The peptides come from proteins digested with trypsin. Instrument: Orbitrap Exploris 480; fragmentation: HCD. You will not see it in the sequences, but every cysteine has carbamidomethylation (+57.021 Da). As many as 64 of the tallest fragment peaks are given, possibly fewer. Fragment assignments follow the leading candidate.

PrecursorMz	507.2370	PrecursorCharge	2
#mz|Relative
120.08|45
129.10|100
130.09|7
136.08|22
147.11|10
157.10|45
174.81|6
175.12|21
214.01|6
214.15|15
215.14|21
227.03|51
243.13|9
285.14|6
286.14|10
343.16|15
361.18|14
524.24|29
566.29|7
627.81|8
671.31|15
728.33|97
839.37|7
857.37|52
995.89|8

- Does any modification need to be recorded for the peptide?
  Yes. To be listed: carbamylation on the N-terminus.

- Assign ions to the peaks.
  175.12 -> y1; 361.18 -> y3; 524.24 -> y4; 671.31 -> y5; 728.33 -> y6; 857.37 -> y7; 157.10 -> b1; 286.14 -> b2; 343.16 -> b3; 129.10 -> a1; 120.08 -> imm. F; 136.08 -> imm. Y

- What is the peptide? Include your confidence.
  [+43.0058]-LEGFYGER 0.90